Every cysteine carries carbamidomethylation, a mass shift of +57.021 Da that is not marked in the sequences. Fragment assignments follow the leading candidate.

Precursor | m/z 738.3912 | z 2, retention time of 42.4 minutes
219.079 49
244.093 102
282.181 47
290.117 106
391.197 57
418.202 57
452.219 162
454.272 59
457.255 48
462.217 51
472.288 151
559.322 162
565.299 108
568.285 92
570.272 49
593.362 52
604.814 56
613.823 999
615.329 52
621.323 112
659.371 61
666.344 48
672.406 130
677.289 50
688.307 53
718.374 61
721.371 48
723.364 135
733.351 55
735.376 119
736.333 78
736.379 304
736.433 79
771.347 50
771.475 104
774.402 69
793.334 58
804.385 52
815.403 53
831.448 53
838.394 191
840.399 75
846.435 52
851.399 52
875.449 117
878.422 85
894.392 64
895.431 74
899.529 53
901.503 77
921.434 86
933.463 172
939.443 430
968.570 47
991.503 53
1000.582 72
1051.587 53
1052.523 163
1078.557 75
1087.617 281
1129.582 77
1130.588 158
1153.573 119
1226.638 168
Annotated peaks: 219.079 = b2, 290.117 = b3, 454.272 = y4-H2O, 472.288 = y4, 559.322 = y5, 672.406 = y6, 688.307 = b7-NH3, 771.475 = y7, 804.385 = b8, 899.529 = y8, 1000.582 = y9, 1087.617 = y10
Candidates:
1. SMAVSTQVLSPSLR (prob. 0.90)
PTMs: none
Calculated mass: 1474.7814 Da
Error: -9.2 ppm
Share of listed intensity explained: 18%
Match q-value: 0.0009
Observed mass: 1474.768 Da

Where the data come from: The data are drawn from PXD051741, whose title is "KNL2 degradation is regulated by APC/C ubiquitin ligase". The sample material stems from Arabidopsis thaliana. Sample conditions: extract: IgG bead affinity purification, in-gel tryptic digest. enzyme=trypsin. MS instrument: maXis.